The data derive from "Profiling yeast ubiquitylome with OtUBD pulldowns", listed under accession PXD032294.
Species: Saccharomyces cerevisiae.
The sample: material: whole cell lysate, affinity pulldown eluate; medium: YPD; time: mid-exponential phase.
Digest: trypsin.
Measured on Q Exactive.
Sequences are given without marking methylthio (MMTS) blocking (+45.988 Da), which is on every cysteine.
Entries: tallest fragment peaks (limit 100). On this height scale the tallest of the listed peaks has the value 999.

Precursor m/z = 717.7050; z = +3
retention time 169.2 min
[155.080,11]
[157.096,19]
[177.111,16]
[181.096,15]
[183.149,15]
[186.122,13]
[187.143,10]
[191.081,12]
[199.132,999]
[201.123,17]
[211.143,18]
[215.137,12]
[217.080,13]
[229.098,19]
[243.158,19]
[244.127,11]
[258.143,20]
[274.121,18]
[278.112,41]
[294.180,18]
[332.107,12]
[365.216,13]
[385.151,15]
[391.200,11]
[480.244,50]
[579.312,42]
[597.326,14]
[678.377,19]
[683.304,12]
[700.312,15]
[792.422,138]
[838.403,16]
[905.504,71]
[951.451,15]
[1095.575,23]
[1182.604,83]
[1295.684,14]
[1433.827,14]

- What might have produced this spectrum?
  {"GVTDDTGPLLSW(kyn)INVVDAFK": "90%"}

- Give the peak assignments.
  792.422: y7
1182.604: y10
905.504: y8
480.244: y4
579.312: y5
1095.575: y9
258.143: b3
157.096: b2
678.377: y6
294.180: y2
1295.684: y11
365.216: y3
332.107: int(TDD)

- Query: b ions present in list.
  b2 and b3.